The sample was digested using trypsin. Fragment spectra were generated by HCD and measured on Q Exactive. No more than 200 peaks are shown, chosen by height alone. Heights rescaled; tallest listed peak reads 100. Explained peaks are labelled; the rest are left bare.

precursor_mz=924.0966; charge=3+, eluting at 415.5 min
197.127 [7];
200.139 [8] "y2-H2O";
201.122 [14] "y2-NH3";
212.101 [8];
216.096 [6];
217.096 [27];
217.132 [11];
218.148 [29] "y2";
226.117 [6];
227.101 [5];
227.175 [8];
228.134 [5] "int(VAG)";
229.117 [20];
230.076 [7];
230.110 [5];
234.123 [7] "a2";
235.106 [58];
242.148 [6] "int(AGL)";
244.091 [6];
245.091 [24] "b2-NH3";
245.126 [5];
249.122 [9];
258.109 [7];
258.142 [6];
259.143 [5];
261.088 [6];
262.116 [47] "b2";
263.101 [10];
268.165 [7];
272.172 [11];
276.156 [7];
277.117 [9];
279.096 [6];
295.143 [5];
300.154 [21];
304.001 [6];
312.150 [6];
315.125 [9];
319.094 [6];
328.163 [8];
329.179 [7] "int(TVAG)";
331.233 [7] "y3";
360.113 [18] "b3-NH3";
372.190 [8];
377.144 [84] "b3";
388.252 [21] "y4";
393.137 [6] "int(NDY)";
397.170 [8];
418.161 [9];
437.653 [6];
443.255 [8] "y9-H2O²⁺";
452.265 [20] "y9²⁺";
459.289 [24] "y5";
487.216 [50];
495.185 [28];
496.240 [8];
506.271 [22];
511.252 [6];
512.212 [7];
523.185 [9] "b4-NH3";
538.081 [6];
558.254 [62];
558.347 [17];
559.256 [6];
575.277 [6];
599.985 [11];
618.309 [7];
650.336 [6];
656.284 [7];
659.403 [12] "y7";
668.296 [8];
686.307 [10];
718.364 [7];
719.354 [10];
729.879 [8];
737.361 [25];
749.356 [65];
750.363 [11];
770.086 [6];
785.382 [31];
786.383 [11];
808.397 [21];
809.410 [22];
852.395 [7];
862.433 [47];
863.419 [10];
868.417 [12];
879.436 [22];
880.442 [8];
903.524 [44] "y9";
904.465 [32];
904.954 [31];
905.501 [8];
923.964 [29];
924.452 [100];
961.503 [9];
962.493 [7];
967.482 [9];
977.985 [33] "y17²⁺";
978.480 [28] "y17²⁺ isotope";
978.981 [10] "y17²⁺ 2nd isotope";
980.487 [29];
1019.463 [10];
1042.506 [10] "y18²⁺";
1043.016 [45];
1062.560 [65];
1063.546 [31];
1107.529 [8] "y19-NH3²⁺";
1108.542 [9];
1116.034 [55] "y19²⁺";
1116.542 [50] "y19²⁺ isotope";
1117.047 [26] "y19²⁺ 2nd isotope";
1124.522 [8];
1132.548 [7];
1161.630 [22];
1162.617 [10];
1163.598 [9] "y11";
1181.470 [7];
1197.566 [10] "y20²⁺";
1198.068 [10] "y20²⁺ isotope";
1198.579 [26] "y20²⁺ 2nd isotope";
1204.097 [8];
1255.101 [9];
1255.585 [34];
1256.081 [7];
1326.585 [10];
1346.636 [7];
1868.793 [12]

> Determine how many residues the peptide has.
Number of residues: 23.

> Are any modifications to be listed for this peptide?
None.

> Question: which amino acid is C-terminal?
K, that is, lysine.

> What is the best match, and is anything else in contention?
FNDYFEFPREFDMEPFTVAGLAK
Confidence: 0.99

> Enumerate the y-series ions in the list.
y2, y3, y4, y5, y7, y9, y11, y17, y18, y19 and y20.

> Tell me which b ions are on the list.
b2 and b3.